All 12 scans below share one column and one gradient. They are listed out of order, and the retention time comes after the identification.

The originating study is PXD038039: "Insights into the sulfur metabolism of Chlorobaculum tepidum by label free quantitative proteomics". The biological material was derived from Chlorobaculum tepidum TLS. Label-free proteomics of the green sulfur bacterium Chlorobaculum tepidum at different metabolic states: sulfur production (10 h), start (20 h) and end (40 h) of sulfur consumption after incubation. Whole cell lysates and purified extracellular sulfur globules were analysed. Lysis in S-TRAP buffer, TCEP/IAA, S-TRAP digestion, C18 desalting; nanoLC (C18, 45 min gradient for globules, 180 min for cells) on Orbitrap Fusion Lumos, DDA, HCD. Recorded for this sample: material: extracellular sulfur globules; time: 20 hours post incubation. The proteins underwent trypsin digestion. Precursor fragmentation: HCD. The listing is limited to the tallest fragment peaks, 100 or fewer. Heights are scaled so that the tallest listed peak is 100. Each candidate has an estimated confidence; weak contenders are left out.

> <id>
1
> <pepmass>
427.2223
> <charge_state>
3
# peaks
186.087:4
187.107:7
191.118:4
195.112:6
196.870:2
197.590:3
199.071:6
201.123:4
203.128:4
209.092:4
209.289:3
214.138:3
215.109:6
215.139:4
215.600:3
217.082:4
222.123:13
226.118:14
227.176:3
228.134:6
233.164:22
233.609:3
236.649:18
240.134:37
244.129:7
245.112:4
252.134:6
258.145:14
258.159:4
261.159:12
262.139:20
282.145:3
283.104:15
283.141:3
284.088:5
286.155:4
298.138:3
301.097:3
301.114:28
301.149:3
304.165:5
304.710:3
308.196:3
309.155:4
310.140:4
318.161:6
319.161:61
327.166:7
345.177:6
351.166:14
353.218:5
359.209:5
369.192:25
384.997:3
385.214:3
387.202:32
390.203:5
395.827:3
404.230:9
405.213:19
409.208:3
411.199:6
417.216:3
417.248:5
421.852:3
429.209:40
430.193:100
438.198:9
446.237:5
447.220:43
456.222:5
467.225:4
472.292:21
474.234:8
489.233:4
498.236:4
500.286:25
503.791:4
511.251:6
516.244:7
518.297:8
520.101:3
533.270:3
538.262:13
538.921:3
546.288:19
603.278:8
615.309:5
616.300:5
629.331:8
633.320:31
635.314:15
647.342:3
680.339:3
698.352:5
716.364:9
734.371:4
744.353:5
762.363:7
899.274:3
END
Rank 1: EKFIESVQGDK (secure)
Peak annotations: 186.087: QG internal | 187.107: SV internal | 199.071: ES-18 internal | 215.109: y(4)-18^2 | 215.600: y(4)-17^2 | 217.082: ES internal | 228.134: VQ internal | 233.164: FI-28 internal | 240.134: b(2)-18 | 244.129: y(2)-18 | 245.112: y(2)-17 | 258.145: b(2) | 261.159: FI internal | 262.139: y(2) | 301.114: QGD internal | 301.149: y(3)-18 | 319.161: y(3) | 387.202: b(3)-18 | 390.203: FIE internal | 405.213: b(3) | 429.209: y(4)-18 | 430.193: y(4)-17 | 447.220: y(4) | 500.286: b(4)-18 | 518.297: b(4) | 546.288: y(5) | 615.309: y(6)-18 | 629.331: b(5)-18 | 633.320: y(6) | 647.342: b(5) | 716.364: b(6)-18 | 734.371: b(6) | 744.353: y(7)-18 | 762.363: y(7)
Retention time: 30.4 min

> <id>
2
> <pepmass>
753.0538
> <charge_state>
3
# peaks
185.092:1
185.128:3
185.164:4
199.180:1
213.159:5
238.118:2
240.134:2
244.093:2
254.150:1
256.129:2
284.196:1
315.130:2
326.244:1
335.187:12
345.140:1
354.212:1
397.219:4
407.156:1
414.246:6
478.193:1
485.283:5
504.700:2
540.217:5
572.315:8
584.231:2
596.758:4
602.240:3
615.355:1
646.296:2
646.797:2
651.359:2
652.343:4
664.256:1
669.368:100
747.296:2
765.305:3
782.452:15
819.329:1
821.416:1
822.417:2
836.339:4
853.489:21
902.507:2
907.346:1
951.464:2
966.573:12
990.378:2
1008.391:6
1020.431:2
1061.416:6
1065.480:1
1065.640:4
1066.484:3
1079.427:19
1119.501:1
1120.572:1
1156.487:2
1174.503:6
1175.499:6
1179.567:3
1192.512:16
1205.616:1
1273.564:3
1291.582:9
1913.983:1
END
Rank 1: TADGQEYAGDALVIALPSAPAAR (secure)
Peak annotations: 185.092: PS internal | 185.128: AL internal | 185.164: LV-28 internal | 213.159: LV internal | 238.118: PSA-18 internal | 240.134: APA internal | 244.093: ADG internal | 256.129: PSA internal | 284.196: ALV internal | 315.130: GQE internal | 326.244: LVI internal | 335.187: y(7)^2 | 345.140: b(4) | 397.219: y(4)-17 | 407.156: YAGD internal | 414.246: y(4) | 478.193: GQEY internal | 485.283: y(5) | 572.315: y(6) | 584.231: b(6)-18 | 602.240: b(6) | 651.359: y(7)-18 | 652.343: y(7)-17 | 669.368: y(7) | 747.296: b(7)-18 | 765.305: b(7) | 782.452: y(8) | 836.339: b(8) | 853.489: y(9) | 966.573: y(10) | 990.378: b(10)-18 | 1008.391: b(10) | 1061.416: b(11)-18 | 1065.640: y(11) | 1079.427: b(11) | 1174.503: b(12)-18 | 1175.499: b(12)-18 iso1 | 1192.512: b(12) | 1273.564: b(13)-18 | 1291.582: b(13)
Retention time: 45.8 min

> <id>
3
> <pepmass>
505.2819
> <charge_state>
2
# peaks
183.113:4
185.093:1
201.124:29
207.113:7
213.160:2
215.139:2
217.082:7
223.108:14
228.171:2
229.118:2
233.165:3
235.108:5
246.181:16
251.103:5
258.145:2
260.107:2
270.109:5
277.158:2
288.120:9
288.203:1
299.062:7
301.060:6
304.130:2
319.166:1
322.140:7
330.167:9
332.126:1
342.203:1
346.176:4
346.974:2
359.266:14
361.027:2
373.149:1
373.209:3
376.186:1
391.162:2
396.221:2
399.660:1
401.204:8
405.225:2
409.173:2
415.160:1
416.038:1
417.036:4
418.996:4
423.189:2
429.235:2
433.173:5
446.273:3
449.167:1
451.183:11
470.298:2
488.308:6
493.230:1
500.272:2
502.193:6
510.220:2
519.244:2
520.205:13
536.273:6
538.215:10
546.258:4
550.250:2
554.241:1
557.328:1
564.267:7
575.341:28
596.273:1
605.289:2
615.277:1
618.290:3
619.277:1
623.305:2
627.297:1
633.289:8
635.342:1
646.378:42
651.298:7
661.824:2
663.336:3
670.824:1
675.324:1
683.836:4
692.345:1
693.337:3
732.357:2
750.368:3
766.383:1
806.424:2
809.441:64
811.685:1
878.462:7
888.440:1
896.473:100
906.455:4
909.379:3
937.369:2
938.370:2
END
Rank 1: ISYASEIVK (secure)
Peak annotations: 183.113: b(2)-18 | 201.124: b(2) | 207.113: YA-28 internal | 213.160: IV internal | 217.082: SE internal | 223.108: SY-28 internal | 228.171: y(2)-18 | 235.108: YA internal | 246.181: y(2) | 251.103: SY internal | 270.109: ASE-18 internal | 288.120: ASE internal | 304.130: SYA-18 internal | 322.140: SYA internal | 330.167: SEI internal | 342.203: EIV internal | 346.176: b(3)-18 | 359.266: y(3) | 396.221: y(7)-18^2 | 401.204: ASEI internal | 405.225: y(7)^2 | 409.173: SYAS internal | 429.235: SEIV internal | 451.183: YASE internal | 470.298: y(4)-18 | 488.308: y(4) | 557.328: y(5)-18 | 575.341: y(5) | 623.305: a(6) | 633.289: b(6)-18 | 646.378: y(6) | 651.298: b(6) | 809.441: y(7) | 878.462: y(8)-18 | 896.473: y(8)
Retention time: 33.9 min

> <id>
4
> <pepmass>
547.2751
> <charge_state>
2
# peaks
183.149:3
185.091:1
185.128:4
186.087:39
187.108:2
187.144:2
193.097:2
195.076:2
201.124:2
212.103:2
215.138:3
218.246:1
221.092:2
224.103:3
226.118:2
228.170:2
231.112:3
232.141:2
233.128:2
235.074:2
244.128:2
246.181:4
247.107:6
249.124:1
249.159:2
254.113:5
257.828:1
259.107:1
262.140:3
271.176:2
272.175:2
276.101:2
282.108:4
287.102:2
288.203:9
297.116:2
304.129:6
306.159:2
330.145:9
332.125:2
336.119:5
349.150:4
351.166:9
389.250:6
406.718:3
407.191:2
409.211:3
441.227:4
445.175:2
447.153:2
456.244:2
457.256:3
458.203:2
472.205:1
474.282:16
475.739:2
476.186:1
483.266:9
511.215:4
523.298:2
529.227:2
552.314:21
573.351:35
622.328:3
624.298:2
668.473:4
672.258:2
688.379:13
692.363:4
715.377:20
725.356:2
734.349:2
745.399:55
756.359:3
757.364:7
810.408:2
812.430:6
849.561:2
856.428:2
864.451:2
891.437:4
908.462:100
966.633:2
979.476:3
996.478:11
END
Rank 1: GQYGDVWIR (secure)
Peak annotations: 186.087: b(2) | 193.097: YG-28 internal | 221.092: YG internal | 271.176: y(2)-17 | 288.203: y(2) | 332.125: b(3)-17 | 336.119: YGD internal | 349.150: b(3) | 457.256: y(3)-17 | 458.203: GDVW internal | 474.282: y(3) | 573.351: y(4) | 688.379: y(5) | 745.399: y(6) | 891.437: y(7)-17 | 908.462: y(7)
Retention time: 37.6 min

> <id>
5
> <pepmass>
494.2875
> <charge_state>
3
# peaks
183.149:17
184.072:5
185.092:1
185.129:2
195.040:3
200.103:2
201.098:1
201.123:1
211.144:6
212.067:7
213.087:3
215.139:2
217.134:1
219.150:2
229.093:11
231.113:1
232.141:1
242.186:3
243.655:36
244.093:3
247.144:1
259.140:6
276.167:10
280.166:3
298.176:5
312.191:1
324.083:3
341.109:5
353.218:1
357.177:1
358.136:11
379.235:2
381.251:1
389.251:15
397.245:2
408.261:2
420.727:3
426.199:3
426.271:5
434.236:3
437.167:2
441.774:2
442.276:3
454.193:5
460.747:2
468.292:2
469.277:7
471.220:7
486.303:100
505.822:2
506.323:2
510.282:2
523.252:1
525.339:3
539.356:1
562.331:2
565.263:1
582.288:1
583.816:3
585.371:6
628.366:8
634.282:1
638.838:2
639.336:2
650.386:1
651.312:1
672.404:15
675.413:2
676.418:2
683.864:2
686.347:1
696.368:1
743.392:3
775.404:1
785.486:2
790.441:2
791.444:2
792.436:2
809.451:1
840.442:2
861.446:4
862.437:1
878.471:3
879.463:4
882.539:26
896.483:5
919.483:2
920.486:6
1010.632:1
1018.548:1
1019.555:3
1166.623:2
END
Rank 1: NNELKPISVPITR (secure)
Peak annotations: 183.149: PI-28 internal | 201.098: a(2) | 201.123: IS internal | 211.144: PI internal | 212.067: b(2)-17 | 215.139: IT internal | 229.093: b(2) | 242.186: LK internal | 243.655: y(4)^2 | 244.093: NE internal | 259.140: y(2)-17 | 276.167: y(2) | 280.166: PIS-18 internal | 298.176: PIS internal | 312.191: PIT internal | 341.109: b(3)-17 | 357.177: NEL internal | 358.136: b(3) | 389.251: y(3) | 397.245: PISV internal | 426.271: KPIS internal | 441.774: y(8)^2 | 454.193: b(4)-17 | 468.292: y(4)-18 | 469.277: y(4)-17 | 471.220: b(4) | 486.303: y(4) | 505.822: y(9)^2 | 506.323: y(9)^2 iso1 | 582.288: b(5)-17 | 585.371: y(5) | 672.404: y(6) | 696.368: b(6) | 785.486: y(7) | 791.444: b(7)-18 | 809.451: b(7) | 878.471: b(8)-18 | 879.463: b(8)-17 | 882.539: y(8) | 896.483: b(8) | 1010.632: y(9)
Probably mixed in: IAQFVEDLKTTGR, charge 3, m/z 493.27; its peaks: 185.129: b(2) | 232.141: y(2) | 434.236: y(4) | 562.331: y(5) | 675.413: y(6) | 790.441: y(7) | 919.483: y(8) | 1018.548: y(9)
Retention time: 36.9 min

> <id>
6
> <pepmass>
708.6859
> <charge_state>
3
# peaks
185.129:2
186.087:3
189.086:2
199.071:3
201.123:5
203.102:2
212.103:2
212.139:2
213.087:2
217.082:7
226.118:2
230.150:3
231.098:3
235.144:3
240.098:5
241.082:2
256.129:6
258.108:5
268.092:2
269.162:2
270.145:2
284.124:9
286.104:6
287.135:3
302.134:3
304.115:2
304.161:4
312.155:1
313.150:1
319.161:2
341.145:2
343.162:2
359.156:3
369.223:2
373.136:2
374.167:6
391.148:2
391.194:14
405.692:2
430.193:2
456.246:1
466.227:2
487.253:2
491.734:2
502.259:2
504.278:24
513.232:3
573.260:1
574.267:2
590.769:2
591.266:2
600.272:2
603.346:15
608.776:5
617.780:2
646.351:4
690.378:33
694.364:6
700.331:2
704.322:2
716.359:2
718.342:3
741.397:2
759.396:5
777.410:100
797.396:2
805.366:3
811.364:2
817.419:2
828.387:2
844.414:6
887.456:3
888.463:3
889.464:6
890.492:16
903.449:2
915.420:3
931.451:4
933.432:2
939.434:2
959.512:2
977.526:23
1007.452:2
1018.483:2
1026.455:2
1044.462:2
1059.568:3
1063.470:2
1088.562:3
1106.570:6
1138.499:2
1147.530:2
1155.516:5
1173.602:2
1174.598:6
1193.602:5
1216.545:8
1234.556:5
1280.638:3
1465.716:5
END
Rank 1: ATEQTKGQSSESISSVLSER (secure)
Peak annotations: 186.087: GQ internal | 189.086: SE-28 internal | 199.071: SE-18 internal | 201.123: SI internal | 203.102: TE-28 internal | 212.139: TK-18 internal | 213.087: TE-18 internal | 217.082: SE internal | 230.150: TK internal | 231.098: TE internal | 240.098: EQ-18 internal | 258.108: EQ internal | 284.124: b(3)-18 | 286.104: SSE-18 internal | 287.135: y(2)-17 | 302.134: b(3) | 304.115: SSE internal | 304.161: y(2) | 341.145: TEQ-18 internal | 359.156: TEQ internal | 374.167: y(3)-17 | 391.148: SSES internal | 391.194: y(3) | 430.193: b(4) | 466.227: b(9)^2 | 487.253: y(4)-17 | 504.278: y(4) | 513.232: b(5)-18 | 574.267: b(11)^2 | 603.346: y(5) | 608.776: b(12)-18^2 | 617.780: b(12)^2 | 690.378: y(6) | 716.359: b(7) | 759.396: y(7)-18 | 777.410: y(7) | 844.414: b(8) | 890.492: y(8) | 903.449: y(17)-17^2 | 931.451: b(9) | 959.512: y(9)-18 | 977.526: y(9) | 1018.483: b(10) | 1088.562: y(10)-18 | 1106.570: y(10) | 1147.530: b(11) | 1193.602: y(11) | 1216.545: b(12)-18 | 1234.556: b(12) | 1280.638: y(12) | 1465.716: y(14)
Retention time: 33.8 min

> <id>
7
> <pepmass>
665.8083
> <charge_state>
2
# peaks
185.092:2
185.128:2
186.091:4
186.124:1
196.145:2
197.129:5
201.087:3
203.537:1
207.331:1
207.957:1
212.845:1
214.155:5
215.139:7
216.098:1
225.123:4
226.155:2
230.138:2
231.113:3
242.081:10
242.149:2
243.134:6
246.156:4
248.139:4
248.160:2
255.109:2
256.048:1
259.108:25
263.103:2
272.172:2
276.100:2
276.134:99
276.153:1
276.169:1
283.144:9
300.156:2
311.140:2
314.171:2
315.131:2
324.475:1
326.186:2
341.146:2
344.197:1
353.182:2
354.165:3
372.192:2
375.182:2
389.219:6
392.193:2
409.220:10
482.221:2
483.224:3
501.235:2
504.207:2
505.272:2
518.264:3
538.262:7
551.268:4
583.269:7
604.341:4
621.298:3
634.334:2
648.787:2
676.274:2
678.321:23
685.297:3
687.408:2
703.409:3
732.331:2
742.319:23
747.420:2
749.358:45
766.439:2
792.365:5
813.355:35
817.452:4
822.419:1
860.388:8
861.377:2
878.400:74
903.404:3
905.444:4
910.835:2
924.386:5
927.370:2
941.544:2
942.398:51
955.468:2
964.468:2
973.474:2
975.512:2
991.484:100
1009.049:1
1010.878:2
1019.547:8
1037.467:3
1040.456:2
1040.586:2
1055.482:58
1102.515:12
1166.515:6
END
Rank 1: FQIEAGM[+15.9949]EYAR (secure)
Peak annotations: 201.087: EA internal | 214.155: QI-28 internal | 215.139: IE-28 internal | 225.123: IE-18 internal | 242.149: QI internal | 243.134: IE internal | 246.156: y(2) | 248.139: a(2) | 259.108: b(2)-17 | 276.100: AGM[+15.9949] internal | 276.134: b(2) | 314.171: IEA internal | 372.192: b(3)-17 | 389.219: b(3) | 392.193: y(3)-17 | 409.220: y(3) | 501.235: b(4)-17 | 518.264: b(4) | 538.262: y(4) | 583.269: y(10)-18^2 | 621.298: y(5)-64 | 678.321: y(6)-64 | 685.297: y(5) | 742.319: y(6) | 749.358: y(7)-64 | 813.355: y(7) | 878.400: y(8)-64 | 924.386: y(8)-18 | 942.398: y(8) | 991.484: y(9)-64 | 1037.467: y(9)-18 | 1055.482: y(9) | 1166.515: y(10)-17
Retention time: 34.2 min

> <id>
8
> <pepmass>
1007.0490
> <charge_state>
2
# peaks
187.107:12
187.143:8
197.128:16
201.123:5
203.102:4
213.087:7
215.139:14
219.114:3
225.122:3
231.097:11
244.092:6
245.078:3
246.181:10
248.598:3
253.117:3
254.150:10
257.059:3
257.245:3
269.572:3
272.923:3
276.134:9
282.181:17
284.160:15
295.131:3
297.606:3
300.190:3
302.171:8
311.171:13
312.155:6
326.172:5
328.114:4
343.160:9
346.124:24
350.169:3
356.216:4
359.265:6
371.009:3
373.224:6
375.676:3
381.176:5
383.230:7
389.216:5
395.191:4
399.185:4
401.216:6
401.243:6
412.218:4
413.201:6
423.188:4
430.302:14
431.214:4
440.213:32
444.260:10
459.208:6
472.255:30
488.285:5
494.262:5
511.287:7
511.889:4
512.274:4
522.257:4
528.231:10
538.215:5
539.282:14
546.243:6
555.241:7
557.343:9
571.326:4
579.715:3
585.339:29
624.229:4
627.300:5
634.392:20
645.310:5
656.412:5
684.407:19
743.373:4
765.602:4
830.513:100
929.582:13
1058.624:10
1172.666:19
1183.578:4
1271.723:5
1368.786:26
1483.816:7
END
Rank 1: VSLTEDPVNEVPVGFAIVK (secure)
Peak annotations: 187.107: b(2) | 246.181: y(2) | 254.150: PVG internal | 276.134: GFA internal | 282.181: b(3)-18 | 284.160: SLT-18 internal | 300.190: b(3) | 302.171: SLT internal | 311.171: PVN internal | 312.155: DPV internal | 326.172: EVP internal | 328.114: TED-18 internal | 343.160: VNE internal | 346.124: TED internal | 359.265: y(3) | 383.230: b(4)-18 | 389.216: GFAI internal | 401.216: PVGF internal | 401.243: b(4) | 430.302: y(4) | 431.214: SLTE internal | 440.213: PVNE internal | 459.208: LTED internal | 472.255: PVGFA internal | 512.274: b(5)-18 | 539.282: PVNEV internal | 585.339: PVGFAI internal | 627.300: b(6)-18 | 634.392: y(6) | 645.310: b(6) | 830.513: y(8) | 929.582: y(9) | 1058.624: y(10) | 1172.666: y(11) | 1183.578: b(11) | 1368.786: y(13) | 1483.816: y(14)
Retention time: 48.4 min

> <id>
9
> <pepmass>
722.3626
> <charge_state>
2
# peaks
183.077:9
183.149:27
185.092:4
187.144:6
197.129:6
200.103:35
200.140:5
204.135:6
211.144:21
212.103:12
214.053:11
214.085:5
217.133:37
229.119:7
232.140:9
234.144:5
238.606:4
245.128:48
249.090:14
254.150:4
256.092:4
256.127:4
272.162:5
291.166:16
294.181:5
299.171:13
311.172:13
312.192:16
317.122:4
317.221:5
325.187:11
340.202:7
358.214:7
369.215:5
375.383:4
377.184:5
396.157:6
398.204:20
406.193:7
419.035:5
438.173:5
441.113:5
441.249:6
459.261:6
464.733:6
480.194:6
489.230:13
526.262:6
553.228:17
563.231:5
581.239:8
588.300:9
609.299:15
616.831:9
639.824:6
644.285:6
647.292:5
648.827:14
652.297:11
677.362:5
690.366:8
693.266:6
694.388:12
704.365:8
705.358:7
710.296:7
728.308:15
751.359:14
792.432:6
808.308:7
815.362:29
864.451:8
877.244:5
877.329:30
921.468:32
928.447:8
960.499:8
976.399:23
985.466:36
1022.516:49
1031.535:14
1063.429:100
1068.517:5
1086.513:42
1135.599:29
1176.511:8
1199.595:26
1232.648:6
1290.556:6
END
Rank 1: FPLTGIYVM[+15.9949]DGSK (secure)
Peak annotations: 217.133: a(2) | 234.144: y(2) | 245.128: b(2) | 254.150: LTG-18 internal | 272.162: LTG internal | 291.166: y(3) | 294.181: PLT-18 internal | 312.192: PLT internal | 340.202: b(3)-18 | 358.214: b(3) | 369.215: PLTG internal | 406.193: y(4) | 441.249: b(4)-18 | 459.261: b(4) | 489.230: y(5)-64 | 553.228: y(5) | 588.300: y(6)-64 | 616.831: y(12)-64^2 | 639.824: y(12)-18^2 | 648.827: y(12)^2 | 652.297: y(6) | 690.366: parent-64^2 | 751.359: y(7)-64 | 792.432: b(7) | 815.362: y(7) | 864.451: y(8)-64 | 921.468: y(9)-64 | 928.447: y(8) | 985.466: y(9) | 1022.516: y(10)-64 | 1086.513: y(10) | 1135.599: y(11)-64 | 1199.595: y(11) | 1232.648: y(12)-64
Probably mixed in: AQVLADTLDQAIGK, charge 2, m/z 721.90; its peaks: 200.103: b(2) | 204.135: y(2) | 299.171: b(3) | 317.221: y(3) | 960.499: y(9) | 1031.535: y(10)
Retention time: 42.1 min

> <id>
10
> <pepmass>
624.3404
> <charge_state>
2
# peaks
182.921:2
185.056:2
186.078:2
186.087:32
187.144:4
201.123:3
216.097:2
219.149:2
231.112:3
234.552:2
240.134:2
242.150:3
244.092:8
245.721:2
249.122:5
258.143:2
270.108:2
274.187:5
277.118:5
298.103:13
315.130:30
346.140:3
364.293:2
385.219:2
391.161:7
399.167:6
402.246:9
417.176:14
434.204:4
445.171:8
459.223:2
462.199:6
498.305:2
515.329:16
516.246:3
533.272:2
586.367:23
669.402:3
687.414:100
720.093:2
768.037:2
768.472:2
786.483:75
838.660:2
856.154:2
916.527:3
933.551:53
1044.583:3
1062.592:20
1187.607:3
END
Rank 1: ANEFVTALQVR (secure)
Peak annotations: 186.087: b(2) | 201.123: VT internal | 216.097: NE-28 internal | 242.150: LQ internal | 244.092: NE internal | 249.122: EF-28 internal | 274.187: y(2) | 277.118: EF internal | 298.103: b(3)-17 | 315.130: b(3) | 385.219: y(3)-17 | 391.161: NEF internal | 402.246: y(3) | 434.204: a(4) | 445.171: b(4)-17 | 462.199: b(4) | 498.305: y(4)-17 | 515.329: y(4) | 586.367: y(5) | 669.402: y(6)-18 | 687.414: y(6) | 768.472: y(7)-18 | 786.483: y(7) | 916.527: y(8)-17 | 933.551: y(8) | 1044.583: y(9)-18 | 1062.592: y(9)
Retention time: 40.7 min

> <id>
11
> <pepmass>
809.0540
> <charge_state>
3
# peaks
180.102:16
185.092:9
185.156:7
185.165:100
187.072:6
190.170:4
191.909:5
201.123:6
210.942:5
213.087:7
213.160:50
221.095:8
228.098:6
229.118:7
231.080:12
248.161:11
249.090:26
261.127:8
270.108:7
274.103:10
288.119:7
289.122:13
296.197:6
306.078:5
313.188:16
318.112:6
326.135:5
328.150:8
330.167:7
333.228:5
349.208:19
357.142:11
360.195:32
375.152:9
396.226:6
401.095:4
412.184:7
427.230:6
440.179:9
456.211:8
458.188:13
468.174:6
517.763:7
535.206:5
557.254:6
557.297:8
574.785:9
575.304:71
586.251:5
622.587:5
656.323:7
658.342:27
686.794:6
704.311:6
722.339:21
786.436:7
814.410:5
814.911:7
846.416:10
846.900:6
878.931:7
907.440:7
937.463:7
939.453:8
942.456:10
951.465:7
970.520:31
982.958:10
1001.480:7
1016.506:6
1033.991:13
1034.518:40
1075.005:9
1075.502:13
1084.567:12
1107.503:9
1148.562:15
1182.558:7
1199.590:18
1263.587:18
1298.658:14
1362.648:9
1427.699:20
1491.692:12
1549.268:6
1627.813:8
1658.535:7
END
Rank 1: VIM[+15.9949]TSGETVEVDNPSKM[+15.9949]PETTK (secure)
Peak annotations: 185.092: PS internal | 185.165: a(2) | 187.072: GE internal | 201.123: TV internal | 213.160: b(2) | 221.095: M[+15.9949]T-28 internal | 229.118: VE internal | 231.080: M[+15.9949]T-18 internal | 248.161: y(2) | 249.090: M[+15.9949]T internal | 261.127: IM[+15.9949] internal | 270.108: GET-18 internal | 274.103: SGE internal | 288.119: GET internal | 296.197: b(3)-64 | 313.188: PSK internal | 328.150: PET internal | 330.167: ETV internal | 349.208: y(3) | 360.195: b(3) | 375.152: TSGE internal | 427.230: NPSK internal | 458.188: EVDN internal | 517.763: y(9)^2 | 557.297: y(5)-18 | 574.785: y(10)^2 | 575.304: y(5) | 658.342: y(6)-64 | 722.339: y(6) | 786.436: y(7)-64 | 814.410: y(15)-64^2 | 814.911: y(15)-64^2 iso1 | 846.416: y(15)^2 | 937.463: y(8) | 970.520: y(9)-64 | 982.958: y(18)^2 | 1016.506: y(9)-18 | 1034.518: y(9) | 1084.567: y(10)-64 | 1148.562: y(10) | 1199.590: y(11)-64 | 1263.587: y(11) | 1298.658: y(12)-64 | 1362.648: y(12) | 1427.699: y(13)-64 | 1491.692: y(13) | 1627.813: y(15)-64
Retention time: 29.6 min

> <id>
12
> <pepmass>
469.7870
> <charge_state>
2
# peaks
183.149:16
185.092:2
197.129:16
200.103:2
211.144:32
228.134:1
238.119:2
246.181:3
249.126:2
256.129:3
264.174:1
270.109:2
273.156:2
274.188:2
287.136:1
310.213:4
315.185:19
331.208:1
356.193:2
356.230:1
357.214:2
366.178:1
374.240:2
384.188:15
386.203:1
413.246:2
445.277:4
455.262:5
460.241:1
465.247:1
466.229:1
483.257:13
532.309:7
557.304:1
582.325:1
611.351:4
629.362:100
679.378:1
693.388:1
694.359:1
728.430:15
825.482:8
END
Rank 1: LPVPSAQVK (secure)
Peak annotations: 183.149: a(2) | 185.092: PS internal | 197.129: PV internal | 200.103: AQ internal | 211.144: b(2) | 228.134: QV internal | 238.119: PSA-18 internal | 246.181: y(2) | 256.129: PSA internal | 287.136: SAQ internal | 310.213: b(3) | 315.185: y(6)^2 | 356.230: y(3)-18 | 357.214: y(3)-17 | 374.240: y(3) | 384.188: PSAQ internal | 386.203: SAQV internal | 413.246: y(8)^2 | 445.277: y(4) | 483.257: PSAQV internal | 532.309: y(5) | 611.351: y(6)-18 | 629.362: y(6) | 693.388: b(7) | 728.430: y(7) | 825.482: y(8)
Retention time: 32.4 min